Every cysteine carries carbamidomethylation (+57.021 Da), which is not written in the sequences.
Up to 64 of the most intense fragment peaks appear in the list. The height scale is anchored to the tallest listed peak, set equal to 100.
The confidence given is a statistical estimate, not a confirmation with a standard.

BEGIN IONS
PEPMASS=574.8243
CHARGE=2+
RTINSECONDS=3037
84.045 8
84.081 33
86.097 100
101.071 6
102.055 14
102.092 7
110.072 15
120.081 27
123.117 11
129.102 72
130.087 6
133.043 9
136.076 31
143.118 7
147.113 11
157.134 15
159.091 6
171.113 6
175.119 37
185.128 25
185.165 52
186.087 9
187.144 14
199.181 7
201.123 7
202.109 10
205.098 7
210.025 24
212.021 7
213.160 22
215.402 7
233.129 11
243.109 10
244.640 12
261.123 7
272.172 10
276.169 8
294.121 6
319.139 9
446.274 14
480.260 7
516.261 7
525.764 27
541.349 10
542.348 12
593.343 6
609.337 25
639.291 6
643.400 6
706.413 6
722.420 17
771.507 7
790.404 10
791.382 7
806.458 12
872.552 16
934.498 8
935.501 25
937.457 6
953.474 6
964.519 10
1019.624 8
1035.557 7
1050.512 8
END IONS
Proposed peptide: IANQLYGLTR
Conf.: near certain
Mods: none
Formula: C51H85N15O15
Mass error: -0.8 ppm
Intensity explained: 32%
Protein match: Large ribosomal subunit protein uL6c (rpl6, D1J738)
Location: 60-69
Precursor neutral mass: 1147.634 Da
Order not shown by the fragments: N3-Q4, G7-L8
Assigned peaks:
84.045  immonium Q-NH3
86.097  immonium L/I
101.071  immonium Q
136.076  immonium Y
157.134  a2
175.119  y1
185.128  b2
276.169  y2
446.274  y4
609.337  y5
722.420  y6
964.519  y8
1035.557  y9

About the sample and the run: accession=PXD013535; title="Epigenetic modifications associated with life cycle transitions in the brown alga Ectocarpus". The biological source of the sample is Ectocarpus siliculosus. Sample conditions: strain: Ec32; material: histones from isolated nuclei; extract: acid-extracted histones, SDS-PAGE gel band, protease digest. Cleaved with trypsin. Fragmentation by HCD; spectra measured on Q Exactive HF-X.